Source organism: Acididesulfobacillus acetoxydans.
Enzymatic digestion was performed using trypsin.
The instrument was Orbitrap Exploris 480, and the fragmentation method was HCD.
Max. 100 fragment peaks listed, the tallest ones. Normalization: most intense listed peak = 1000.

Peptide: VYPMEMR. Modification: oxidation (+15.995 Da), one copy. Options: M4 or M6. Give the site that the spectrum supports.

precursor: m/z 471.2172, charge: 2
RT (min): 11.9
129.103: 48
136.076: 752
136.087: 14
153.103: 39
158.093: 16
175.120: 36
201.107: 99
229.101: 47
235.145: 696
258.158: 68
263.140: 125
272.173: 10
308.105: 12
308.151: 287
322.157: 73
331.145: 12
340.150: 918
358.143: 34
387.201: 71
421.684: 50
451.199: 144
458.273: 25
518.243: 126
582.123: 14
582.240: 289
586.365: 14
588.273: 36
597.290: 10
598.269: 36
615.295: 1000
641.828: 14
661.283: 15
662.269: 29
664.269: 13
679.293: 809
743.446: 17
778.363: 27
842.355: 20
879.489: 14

The assignment to M6 agrees with y(2) at 322.157 and y(3) at 451.199, while the assignment to M4 does not. It sits on M6: VYPMEM(+15.99)R.

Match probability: 0.99
Fragment annotation: 136.076 -> imm Y; 158.093 -> y(1)-17; 175.120 -> y(1); 201.107 -> int PM-28; 229.101 -> int PM; 235.145 -> a(2); 258.158 -> y(2)-64; 263.140 -> b(2); 308.151 -> y(5)-64^2; 322.157 -> y(2); 331.145 -> y(5)-18^2; 340.150 -> y(5)^2; 358.143 -> int PME; 387.201 -> y(3)-64; 421.684 -> y(6)^2; 451.199 -> y(3); 518.243 -> y(4)-64; 582.240 -> y(4); 615.295 -> y(5)-64; 661.283 -> y(5)-18; 662.269 -> y(5)-17; 679.293 -> y(5); 778.363 -> y(6)-64; 842.355 -> y(6)